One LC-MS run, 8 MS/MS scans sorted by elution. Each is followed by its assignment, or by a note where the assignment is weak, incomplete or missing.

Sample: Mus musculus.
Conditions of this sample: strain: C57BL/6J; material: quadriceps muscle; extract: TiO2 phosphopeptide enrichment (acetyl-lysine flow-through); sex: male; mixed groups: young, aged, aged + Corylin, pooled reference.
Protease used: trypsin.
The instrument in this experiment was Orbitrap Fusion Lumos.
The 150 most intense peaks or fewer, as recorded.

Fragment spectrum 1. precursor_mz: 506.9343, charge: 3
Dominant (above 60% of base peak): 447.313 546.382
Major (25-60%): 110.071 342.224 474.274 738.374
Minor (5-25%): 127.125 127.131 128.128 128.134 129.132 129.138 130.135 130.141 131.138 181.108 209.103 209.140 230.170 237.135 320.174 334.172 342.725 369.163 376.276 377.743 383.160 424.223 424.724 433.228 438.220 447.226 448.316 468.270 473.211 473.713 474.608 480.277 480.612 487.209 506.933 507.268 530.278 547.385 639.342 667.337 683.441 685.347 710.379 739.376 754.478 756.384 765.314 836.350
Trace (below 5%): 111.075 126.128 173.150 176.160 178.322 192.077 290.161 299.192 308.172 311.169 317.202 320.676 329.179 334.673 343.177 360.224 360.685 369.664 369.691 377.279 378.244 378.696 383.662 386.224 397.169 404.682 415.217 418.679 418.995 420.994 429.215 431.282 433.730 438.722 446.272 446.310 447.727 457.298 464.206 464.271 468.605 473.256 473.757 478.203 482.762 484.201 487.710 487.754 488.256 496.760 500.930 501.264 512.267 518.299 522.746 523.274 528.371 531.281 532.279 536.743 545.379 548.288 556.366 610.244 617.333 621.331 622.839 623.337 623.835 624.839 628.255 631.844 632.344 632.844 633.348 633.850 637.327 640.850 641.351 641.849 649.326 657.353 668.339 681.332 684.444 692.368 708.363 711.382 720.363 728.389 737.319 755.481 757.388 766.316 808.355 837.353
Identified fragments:
376.28: y1 +K[+229.1629]
447.31: y2 +A
546.38: y3 +V
683.44: y4 +H
342.22: y4^2+
754.48: y5 +A
377.74: y5^2+
446.27: y6^2+ +H
518.30: y8^2+ +SG
317.20: b1 +[+229.1629]-S
484.20: b2 +S[+79.9663]
628.26: b4 +SG
765.31: b5 +H
383.16: b5^2+
836.35: b6 +A
418.68: b6^2+
487.21: b7^2+ +H
536.74: b8^2+ +V
528.37: y3-18
386.22: b2-98
473.26: b3-98
530.28: b4-98
610.24: b4-18
667.34: b5-98
334.17: b5-98^2+
738.37: b6-98
369.69: b6-98^2+
438.22: b7-98^2+
478.20: b7-18^2+
487.75: b8-98^2+
523.27: b9-98^2+
737.32: a5
808.36: a6
474.27: precursor-98^3+
500.93: precursor-18^3+
506.93: precursor^3+
181.11: internal HA-28
209.10: internal HA
209.14: internal HV-28
237.14: internal HV
308.17: internal AHV
110.07: immonium H
230.17: tag ion
126.13: reporter
127.13: reporter
127.13: reporter
128.13: reporter
128.13: reporter
129.13: reporter
129.14: reporter
130.14: reporter
130.14: reporter
131.14: reporter
111.08: immonium H 13C
334.67: b5-98^2+ 13C
342.73: y4^2+ 13C
377.28: y1 13C
378.24: y5^2+ 13C
383.66: b5^2+ 13C
438.72: b7-98^2+ 13C
448.32: y2 13C
474.61: precursor-98^3+ 13C
487.71: b7^2+ 13C
488.26: b8-98^2+ 13C
501.26: precursor-18^3+ 13C
507.27: precursor^3+ 13C
531.28: b4-98 13C
547.39: y3 13C
668.34: b5-98 13C
684.44: y4 13C
739.38: b6-98 13C
755.48: y5 13C
766.32: b5 13C
837.35: b6 13C
Top candidate: [+229.1629]-SS[+79.9663]SGHAHVAK[+229.1629]
Probability: 60%
Other possibilities: [+229.1629]-S[+79.9663]SSGHAHVAK[+229.1629], probability 35%
The doubt is over which residue is modified.
Neutral mass: 1517.781 Da

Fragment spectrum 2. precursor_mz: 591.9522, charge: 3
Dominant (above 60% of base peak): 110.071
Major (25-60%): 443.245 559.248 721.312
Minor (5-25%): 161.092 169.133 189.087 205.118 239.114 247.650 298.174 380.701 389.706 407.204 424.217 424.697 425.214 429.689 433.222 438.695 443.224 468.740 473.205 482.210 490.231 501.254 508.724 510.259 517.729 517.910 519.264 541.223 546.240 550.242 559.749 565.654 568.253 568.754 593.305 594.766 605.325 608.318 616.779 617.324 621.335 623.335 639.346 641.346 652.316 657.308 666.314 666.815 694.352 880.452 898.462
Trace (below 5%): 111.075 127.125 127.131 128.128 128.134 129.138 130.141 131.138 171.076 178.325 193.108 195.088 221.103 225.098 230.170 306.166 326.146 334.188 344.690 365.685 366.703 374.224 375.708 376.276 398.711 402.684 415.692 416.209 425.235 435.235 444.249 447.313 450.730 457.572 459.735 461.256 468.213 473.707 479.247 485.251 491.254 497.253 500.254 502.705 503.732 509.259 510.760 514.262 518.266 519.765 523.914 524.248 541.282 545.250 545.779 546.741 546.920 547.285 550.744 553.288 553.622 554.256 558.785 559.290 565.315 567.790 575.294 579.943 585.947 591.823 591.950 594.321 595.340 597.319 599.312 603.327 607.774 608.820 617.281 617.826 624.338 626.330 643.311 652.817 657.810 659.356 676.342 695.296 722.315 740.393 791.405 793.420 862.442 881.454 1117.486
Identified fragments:
205.12: y2 +SV
306.17: y3 +T
443.22: y4 +H
639.35: y6 +PV
740.39: y7 +T
898.46: y9 +SA
518.27: y10^2+ +H
374.22: b2 +[+229.1629]-GS
541.22: b3 +S[+79.9663]
438.70: b6^2+ +PTH
482.21: b7^2+ +S
517.73: b8^2+ +A
568.25: b9^2+ +T
616.78: b10^2+ +P
666.31: b11^2+ +V
425.21: y4-18
621.34: y6-18
793.42: y8-18
880.45: y9-18
509.26: y10-18^2+
443.25: b3-98
641.35: b5-98
721.31: b5-18
389.71: b6-98^2+
429.69: b6-18^2+
433.22: b7-98^2+
473.21: b7-18^2+
468.74: b8-98^2+
508.72: b8-18^2+
1117.49: b9-18
519.26: b9-98^2+
559.25: b9-18^2+
567.79: b10-98^2+
607.77: b10-18^2+
657.31: b11-18^2+
559.29: precursor-98^3+
585.95: precursor-18^3+
591.95: precursor^3+
161.09: internal TS-28
171.08: internal TS-18
189.09: internal TS
221.10: internal TH-18
225.10: internal HS
239.11: internal TH
298.17: internal TPV
326.15: internal THS
334.19: internal PVH
435.24: internal TPVH
110.07: immonium H
230.17: tag ion
127.13: reporter
127.13: reporter
128.13: reporter
128.13: reporter
129.14: reporter
130.14: reporter
131.14: reporter
111.08: immonium H 13C
444.25: b3-98 13C
473.71: b7-18^2+ 13C
519.77: b9-98^2+ 13C
559.75: b9-18^2+ 13C
568.75: b9^2+ 13C
617.28: b10^2+ 13C
657.81: b11-18^2+ 13C
666.82: b11^2+ 13C
722.32: b5-18 13C
881.45: y9-18 13C
Top candidate: [+229.1629]-GSS[+79.9663]PTHSATPVHTSV
Probability: 65%
Other possibilities: [+229.1629]-GSSPT[+79.9663]HSATPVHTSV, probability 20%; [+229.1629]-GS[+79.9663]SPTHSATPVHTSV, probability 10%
The doubt is over which residue is modified.
Neutral mass: 1772.835 Da

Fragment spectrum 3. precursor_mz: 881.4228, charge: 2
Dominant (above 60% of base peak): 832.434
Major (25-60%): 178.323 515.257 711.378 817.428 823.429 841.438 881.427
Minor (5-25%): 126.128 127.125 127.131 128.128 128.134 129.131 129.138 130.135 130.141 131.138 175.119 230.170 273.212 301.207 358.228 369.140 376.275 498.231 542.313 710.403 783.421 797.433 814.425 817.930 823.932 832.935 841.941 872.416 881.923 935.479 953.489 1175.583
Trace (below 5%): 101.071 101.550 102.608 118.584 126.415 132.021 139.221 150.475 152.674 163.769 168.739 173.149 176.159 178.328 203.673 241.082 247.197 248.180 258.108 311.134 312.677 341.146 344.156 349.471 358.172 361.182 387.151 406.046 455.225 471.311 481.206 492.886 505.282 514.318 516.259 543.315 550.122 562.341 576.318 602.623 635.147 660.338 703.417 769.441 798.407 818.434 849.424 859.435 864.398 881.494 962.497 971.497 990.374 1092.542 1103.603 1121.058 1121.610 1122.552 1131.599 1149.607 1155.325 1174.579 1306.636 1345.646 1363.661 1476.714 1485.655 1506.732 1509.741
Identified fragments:
175.12: y1 +R
361.18: y3 +GE
515.26: y5 +PG
711.38: y7 +PV
798.41: y8 +S
301.21: b1 +[+229.1629]-A
358.23: b2 +G
542.31: b4 +PS
710.40: b6 +PA
797.43: b7 +S
344.16: y3-17
498.23: y5-17
1122.55: y12-98
1306.64: y14-98
1363.66: y15-98
953.49: b9-98
1149.61: b11-98
273.21: a1
514.32: a4
769.44: a7
832.43: precursor-98^2+
872.42: precursor-18^2+
881.43: precursor^2+
341.15: internal PGGE
230.17: tag ion
126.13: reporter
127.13: reporter
127.13: reporter
128.13: reporter
128.13: reporter
129.13: reporter
129.14: reporter
130.14: reporter
130.14: reporter
131.14: reporter
516.26: y5 13C
543.32: b4 13C
832.94: precursor-98^2+ 13C
881.92: precursor^2+ 13C
Top candidate: [+229.1629]-AGPSPASS[+79.9663]SPVPGGER
Probability: 70%
Other possibilities: [+229.1629]-AGPSPASSS[+79.9663]PVPGGER, probability 25%
The doubt is over which residue is modified.
Neutral mass: 1760.831 Da

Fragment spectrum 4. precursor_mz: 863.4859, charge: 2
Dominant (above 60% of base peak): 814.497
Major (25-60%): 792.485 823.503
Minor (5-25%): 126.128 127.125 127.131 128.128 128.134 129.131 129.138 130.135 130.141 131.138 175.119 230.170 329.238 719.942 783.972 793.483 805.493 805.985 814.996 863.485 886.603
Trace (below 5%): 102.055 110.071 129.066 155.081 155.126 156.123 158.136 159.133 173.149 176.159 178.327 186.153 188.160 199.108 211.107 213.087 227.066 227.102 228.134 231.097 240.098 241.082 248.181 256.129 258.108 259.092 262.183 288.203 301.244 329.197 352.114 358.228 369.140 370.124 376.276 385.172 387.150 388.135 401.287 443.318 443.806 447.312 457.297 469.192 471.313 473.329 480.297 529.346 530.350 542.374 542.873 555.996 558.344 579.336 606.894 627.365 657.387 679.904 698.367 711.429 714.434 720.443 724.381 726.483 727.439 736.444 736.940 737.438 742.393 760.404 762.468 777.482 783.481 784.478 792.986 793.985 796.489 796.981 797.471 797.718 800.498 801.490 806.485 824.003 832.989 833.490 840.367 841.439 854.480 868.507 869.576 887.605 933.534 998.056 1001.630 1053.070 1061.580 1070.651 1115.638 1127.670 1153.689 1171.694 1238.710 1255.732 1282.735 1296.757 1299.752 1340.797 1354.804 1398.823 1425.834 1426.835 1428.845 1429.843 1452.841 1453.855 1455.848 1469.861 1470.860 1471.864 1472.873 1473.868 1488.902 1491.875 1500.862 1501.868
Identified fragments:
175.12: y1 +R
288.20: y2 +L
401.29: y3 +L
529.35: y4 +Q
886.60: y5 +K[+229.1629]
443.81: y5^2+
1001.63: y6 +D
329.24: b1 +[+229.1629]-V
457.30: b2 +Q
558.34: b3 +T
840.37: b5 +S[+79.9663]D
869.58: y5-17
1070.65: y7-98
1171.69: y8-98
1299.75: y9-98
627.37: b4-98
742.39: b5-98
1340.80: b8-98
727.44: b9-98^2+
301.24: a1
814.50: precursor-98^2+
854.48: precursor-18^2+
863.49: precursor^2+
714.43: internal DK[+229.1629]QL
230.17: tag ion
126.13: reporter
127.13: reporter
127.13: reporter
128.13: reporter
128.13: reporter
129.13: reporter
129.14: reporter
130.14: reporter
130.14: reporter
131.14: reporter
815.00: precursor-98^2+ 13C
887.61: y5 13C
Top candidate: [+229.1629]-VQTS[+79.9663]DK[+229.1629]QLLR
Probability: 98%
Explained intensity: 52%
Cleavages seen: 9 of 9
Neutral mass: 1724.957 Da
Stretches of unproven order: none

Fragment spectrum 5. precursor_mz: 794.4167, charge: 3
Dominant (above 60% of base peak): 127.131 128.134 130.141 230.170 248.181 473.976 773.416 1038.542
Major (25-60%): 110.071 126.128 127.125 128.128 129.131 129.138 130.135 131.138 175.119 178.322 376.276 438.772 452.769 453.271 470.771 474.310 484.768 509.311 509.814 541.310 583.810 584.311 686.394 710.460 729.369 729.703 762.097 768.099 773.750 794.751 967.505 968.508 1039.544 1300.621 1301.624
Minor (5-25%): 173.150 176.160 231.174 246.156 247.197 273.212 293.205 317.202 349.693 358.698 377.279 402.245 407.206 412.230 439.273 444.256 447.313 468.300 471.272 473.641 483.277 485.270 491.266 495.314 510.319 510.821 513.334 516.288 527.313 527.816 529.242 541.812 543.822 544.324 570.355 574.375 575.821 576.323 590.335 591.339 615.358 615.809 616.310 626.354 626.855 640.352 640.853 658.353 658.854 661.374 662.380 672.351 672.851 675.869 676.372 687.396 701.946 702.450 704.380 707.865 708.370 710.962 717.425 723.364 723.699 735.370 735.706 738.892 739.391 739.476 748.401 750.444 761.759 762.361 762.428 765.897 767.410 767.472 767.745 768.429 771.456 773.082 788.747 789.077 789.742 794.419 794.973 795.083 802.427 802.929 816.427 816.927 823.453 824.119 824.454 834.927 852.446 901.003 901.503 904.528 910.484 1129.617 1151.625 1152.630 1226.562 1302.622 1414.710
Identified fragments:
175.12: y1 +R
246.16: y2 +A
402.25: y4 +GV
516.29: y5 +N
615.36: y6 +V
686.39: y7 +A
823.45: y8 +H
412.23: y8^2+
910.48: y9 +S
967.51: y10 +G
1038.54: y11 +A
1151.63: y12 +I
1300.62: y13 +C[+45.9877]
484.77: b6^2+
541.31: b7^2+ +L
615.81: b8^2+ +C[+45.9877]
672.35: b9^2+ +I
707.87: b10^2+ +A
767.47: b5-64
904.53: b6-64
773.08: precursor-64^3+
794.42: precursor^3+
110.07: immonium H
230.17: tag ion
126.13: reporter
127.13: reporter
127.13: reporter
128.13: reporter
128.13: reporter
129.13: reporter
129.14: reporter
130.14: reporter
130.14: reporter
131.14: reporter
231.17: tag ion 13C
485.27: b6^2+ 13C
541.81: b7^2+ 13C
616.31: b8^2+ 13C
672.85: b9^2+ 13C
687.40: y7 13C
708.37: b10^2+ 13C
824.45: y8 13C
968.51: y10 13C
1039.54: y11 13C
1152.63: y12 13C
1301.62: y13 13C
1302.62: y13 13C2
Top candidate: [+229.1629]-RINM[+15.9949]AHLC[+45.9877]IAGSHAVNGVAR
Probability: 99%
Explained intensity: 45%
Cleavages seen: 13 of 19
Neutral mass: 2380.228 Da
Stretches of unproven order: R1-H6, G17-V18

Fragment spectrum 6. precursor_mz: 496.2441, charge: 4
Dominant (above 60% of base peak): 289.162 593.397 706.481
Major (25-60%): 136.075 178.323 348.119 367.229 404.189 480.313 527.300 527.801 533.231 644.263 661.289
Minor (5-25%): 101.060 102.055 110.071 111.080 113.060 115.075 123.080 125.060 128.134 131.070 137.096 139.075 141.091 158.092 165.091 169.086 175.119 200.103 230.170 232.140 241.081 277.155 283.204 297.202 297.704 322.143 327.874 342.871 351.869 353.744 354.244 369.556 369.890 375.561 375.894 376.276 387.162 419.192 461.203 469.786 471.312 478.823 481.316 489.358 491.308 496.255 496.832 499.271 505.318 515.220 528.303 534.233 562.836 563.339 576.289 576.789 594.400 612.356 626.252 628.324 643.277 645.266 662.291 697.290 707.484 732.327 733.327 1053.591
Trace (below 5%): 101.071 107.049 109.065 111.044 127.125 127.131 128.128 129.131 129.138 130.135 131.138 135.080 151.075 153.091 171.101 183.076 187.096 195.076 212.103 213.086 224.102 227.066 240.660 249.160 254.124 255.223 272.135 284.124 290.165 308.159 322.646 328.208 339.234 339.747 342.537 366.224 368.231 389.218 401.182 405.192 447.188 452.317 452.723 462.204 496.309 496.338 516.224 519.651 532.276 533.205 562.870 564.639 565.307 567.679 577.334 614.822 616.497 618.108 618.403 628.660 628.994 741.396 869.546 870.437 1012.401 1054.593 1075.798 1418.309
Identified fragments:
175.12: y1 +R
232.14: y2 +G
289.16: y3 +G
404.19: y4 +D
533.23: y5 +E
661.29: y6 +Q
732.33: y7 +A
367.23: b1 +[+229.1629]-H
480.31: b2 +I
240.66: b2^2+
593.40: b3 +L
297.20: b3^2+
706.48: b4 +I
353.74: b4^2+
869.55: b5 +Y
576.29: b7^2+ +S[+79.9663]D
158.09: y1-17
272.14: y3-17
387.16: y4-17
515.22: y5-18
643.28: y6-18
644.26: y6-17
322.14: y6-18^2+
469.79: b6-98^2+
1053.59: b7-98
527.30: b7-98^2+
612.36: b9-98^2+
339.23: a1
452.32: a2
200.10: internal AQ
249.16: internal IY-28
277.16: internal IY
101.07: immonium Q
102.06: immonium E
110.07: immonium H
136.08: immonium Y
230.17: tag ion
127.13: reporter
127.13: reporter
128.13: reporter
128.13: reporter
129.13: reporter
129.14: reporter
130.14: reporter
131.14: reporter
290.17: y3 13C
297.70: b3^2+ 13C
322.65: y6-18^2+ 13C
354.24: b4^2+ 13C
368.23: b1 13C
405.19: y4 13C
481.32: b2 13C
516.22: y5-18 13C
527.80: b7-98^2+ 13C
528.30: b7-98^2+ 13C2
534.23: y5 13C
576.79: b7^2+ 13C
594.40: b3 13C
645.27: y6-17 13C
662.29: y6 13C
707.48: b4 13C
733.33: y7 13C
1054.59: b7-98 13C
Top candidate: [+229.1629]-HILIYS[+79.9663]DVAQEDGGR
Probability: 99%
Explained intensity: 64%
Cleavages seen: 13 of 14
Neutral mass: 1980.947 Da
Stretches of unproven order: S6-D7

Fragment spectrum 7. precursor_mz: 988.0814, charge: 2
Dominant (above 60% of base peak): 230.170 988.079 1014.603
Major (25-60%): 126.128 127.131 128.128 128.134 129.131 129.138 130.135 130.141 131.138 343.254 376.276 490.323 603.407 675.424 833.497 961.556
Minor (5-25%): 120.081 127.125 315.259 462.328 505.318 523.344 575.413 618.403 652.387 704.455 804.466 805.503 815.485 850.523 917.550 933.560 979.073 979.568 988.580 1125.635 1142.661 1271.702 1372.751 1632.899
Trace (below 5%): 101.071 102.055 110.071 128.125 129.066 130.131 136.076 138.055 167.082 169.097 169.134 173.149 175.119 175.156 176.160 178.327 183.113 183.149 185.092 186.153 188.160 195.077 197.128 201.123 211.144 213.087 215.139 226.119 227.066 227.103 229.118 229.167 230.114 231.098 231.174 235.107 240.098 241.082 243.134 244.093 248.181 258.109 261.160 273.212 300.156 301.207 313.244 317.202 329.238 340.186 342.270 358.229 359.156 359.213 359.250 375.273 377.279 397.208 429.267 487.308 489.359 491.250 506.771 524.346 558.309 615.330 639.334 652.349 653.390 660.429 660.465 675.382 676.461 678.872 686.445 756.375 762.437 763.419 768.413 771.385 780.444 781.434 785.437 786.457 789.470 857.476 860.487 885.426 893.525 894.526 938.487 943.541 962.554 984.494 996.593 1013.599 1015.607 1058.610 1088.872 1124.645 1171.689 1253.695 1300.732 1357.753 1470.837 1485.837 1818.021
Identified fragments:
376.28: y1 +K[+229.1629]
505.32: y2 +E
618.40: y3 +L
675.42: y4 +G
804.47: y5 +E
917.55: y6 +L
1014.60: y7 +P
1142.66: y8 +Q
1271.70: y9 +E
1372.75: y10 +T
1485.84: y11 +L
1632.90: y12 +F
343.25: b1 +[+229.1629]-I
490.32: b2 +F
603.41: b3 +L
704.46: b4 +T
833.50: b5 +E
961.56: b6 +Q
1058.61: b7 +P
1171.69: b8 +L
1300.73: b9 +E
1357.75: b10 +G
1470.84: b11 +L
359.25: y1-17
487.31: y2-18
786.46: y5-18
996.59: y7-18
1124.65: y8-18
1125.64: y8-17
1253.70: y9-18
686.45: b4-18
815.49: b5-18
943.54: b6-18
315.26: a1
462.33: a2
575.41: a3
676.46: a4
805.50: a5
933.56: a6
979.07: precursor-18^2+
988.08: precursor^2+
183.15: internal PL-28
197.13: internal LT-18
211.14: internal PL
213.09: internal TE-18
215.14: internal LT
226.12: internal QP
230.11: internal EQ-28
231.10: internal TE
240.10: internal EQ-18
243.13: internal LE
258.11: internal EQ
261.16: internal FL
300.16: internal LEG
340.19: internal PLE
359.16: internal TEQ
397.21: internal PLEG
491.25: internal FLTE
639.33: internal PLEGLE
101.07: immonium Q
102.06: immonium E
120.08: immonium F
230.17: tag ion
126.13: reporter
127.13: reporter
127.13: reporter
128.13: reporter
128.13: reporter
128.13: reporter
129.13: reporter
129.14: reporter
130.13: reporter
130.14: reporter
130.14: reporter
131.14: reporter
231.17: tag ion 13C
377.28: y1 13C
962.55: b6 13C
979.57: precursor-18^2+ 13C
988.58: precursor^2+ 13C
1015.61: y7 13C
Top candidate: [+229.1629]-IFLTEQPLEGLEK[+229.1629]
Probability: 99%
Explained intensity: 86%
Cleavages seen: 12 of 12
Neutral mass: 1974.148 Da
Stretches of unproven order: none

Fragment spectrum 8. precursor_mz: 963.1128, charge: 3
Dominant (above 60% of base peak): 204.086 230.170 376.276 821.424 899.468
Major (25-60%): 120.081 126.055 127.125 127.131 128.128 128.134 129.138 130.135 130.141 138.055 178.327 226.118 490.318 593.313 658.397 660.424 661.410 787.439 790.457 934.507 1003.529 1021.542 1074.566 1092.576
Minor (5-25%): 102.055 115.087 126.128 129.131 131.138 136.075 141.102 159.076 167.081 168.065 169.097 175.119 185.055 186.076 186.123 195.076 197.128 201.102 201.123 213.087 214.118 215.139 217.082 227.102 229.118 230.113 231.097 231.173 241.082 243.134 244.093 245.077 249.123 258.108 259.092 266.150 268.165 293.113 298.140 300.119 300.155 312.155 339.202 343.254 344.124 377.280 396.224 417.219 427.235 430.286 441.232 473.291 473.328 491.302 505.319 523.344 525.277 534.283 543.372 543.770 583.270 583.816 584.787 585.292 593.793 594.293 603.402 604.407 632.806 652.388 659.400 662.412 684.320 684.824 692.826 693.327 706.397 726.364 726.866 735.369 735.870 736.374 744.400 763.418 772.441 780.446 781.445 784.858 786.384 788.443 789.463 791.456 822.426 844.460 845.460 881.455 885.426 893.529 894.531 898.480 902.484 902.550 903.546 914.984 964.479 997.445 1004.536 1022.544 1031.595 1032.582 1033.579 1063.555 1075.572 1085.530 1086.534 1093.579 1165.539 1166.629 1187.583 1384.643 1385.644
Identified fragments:
376.28: y1 +K[+229.1629]
490.32: y2 +N
603.40: y3 +L
660.42: y4 +G
789.46: y5 +E
902.55: y6 +I
1031.60: y7 +E
343.25: b1 +[+229.1629]-L
430.29: b2 +S
543.37: b3 +L
658.40: b4 +D
787.44: b5 +E
844.46: b6 +G
473.29: y2-17
772.44: y5-17
1085.53: b9-98
102.06: immonium E
136.08: immonium Y
230.17: tag ion
126.13: reporter
127.13: reporter
127.13: reporter
128.13: reporter
128.13: reporter
129.13: reporter
129.14: reporter
130.14: reporter
130.14: reporter
131.14: reporter
231.17: tag ion 13C
377.28: y1 13C
659.40: b4 13C
788.44: b5 13C
1086.53: b9-98 13C
Top candidate: [+229.1629]-LSLDEGGS[+79.9663]DTES[+79.9663]LYEIEGLNK[+229.1629]
Probability: 50%
Other possibilities: [+229.1629]-LSLDEGGS[+79.9663]DTESLY[+79.9663]EIEGLNK[+229.1629], probability 30%; [+229.1629]-LSLDEGGSDT[+79.9663]ES[+79.9663]LYEIEGLNK[+229.1629], probability 5%
The doubt is over which residue is modified.
Neutral mass: 2886.317 Da